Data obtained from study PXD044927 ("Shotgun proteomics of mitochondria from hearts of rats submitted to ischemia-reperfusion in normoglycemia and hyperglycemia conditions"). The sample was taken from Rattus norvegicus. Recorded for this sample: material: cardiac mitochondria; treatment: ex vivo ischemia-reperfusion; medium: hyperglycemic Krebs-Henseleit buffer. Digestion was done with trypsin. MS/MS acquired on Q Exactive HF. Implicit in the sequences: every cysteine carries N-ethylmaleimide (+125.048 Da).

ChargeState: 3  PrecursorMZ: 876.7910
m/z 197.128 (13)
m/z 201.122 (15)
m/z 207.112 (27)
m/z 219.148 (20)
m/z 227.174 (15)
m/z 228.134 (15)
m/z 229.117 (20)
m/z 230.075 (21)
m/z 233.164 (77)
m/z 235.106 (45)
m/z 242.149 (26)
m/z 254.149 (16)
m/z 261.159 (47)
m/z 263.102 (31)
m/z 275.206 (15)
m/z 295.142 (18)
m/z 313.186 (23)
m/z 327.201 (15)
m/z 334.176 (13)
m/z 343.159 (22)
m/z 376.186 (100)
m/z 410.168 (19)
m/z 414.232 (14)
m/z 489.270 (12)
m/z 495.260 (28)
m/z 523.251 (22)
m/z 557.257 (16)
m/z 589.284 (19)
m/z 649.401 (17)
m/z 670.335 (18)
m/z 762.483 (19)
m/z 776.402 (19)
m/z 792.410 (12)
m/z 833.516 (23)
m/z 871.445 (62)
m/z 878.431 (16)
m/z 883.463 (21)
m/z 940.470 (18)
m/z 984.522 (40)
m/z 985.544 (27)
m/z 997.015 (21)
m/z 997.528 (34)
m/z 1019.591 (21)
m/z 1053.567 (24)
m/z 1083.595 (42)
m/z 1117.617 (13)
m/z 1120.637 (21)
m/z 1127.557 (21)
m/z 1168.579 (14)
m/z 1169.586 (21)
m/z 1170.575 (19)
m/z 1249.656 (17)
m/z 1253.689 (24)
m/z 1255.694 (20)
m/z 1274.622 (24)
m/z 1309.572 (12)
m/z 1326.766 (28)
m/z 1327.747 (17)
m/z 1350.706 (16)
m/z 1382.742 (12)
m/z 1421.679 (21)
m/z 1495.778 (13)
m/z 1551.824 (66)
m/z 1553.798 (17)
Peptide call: LFDFILDNVGGSTETWALNFLKK - 0.90
Modified residues: none; Chemical formula: C124H186N28O35; Mass error: -4.7 ppm; Intensity explained: 39%; Bonds covered: 13 of 22; From protein: Reticulon 4 interacting protein 1 (Rtn4ip1, A0ABK0LH61); Species: Rattus norvegicus; Measured neutral mass: 2627.351 Da; Order not shown by the fragments: L1-F2, D7-V9, G10-S12, T13-E14, N19-L21
Fragment annotation: a(2) at 233.164, b(2) at 261.159, y(2) at 275.206, int LDN at 343.159, b(3) at 376.186, int FDF at 410.168, int DFIL at 489.270, a(4) at 495.260, b(4) at 523.251, y(5) at 649.401, y(6) at 762.483, y(14)^2 at 776.402, y(7) at 833.516, y(17)^2 at 940.470, y(18)^2 at 997.015, y(8) at 1019.591, y(19)^2 at 1053.567, y(9) at 1120.637, y(11) at 1350.706, y(14) at 1551.824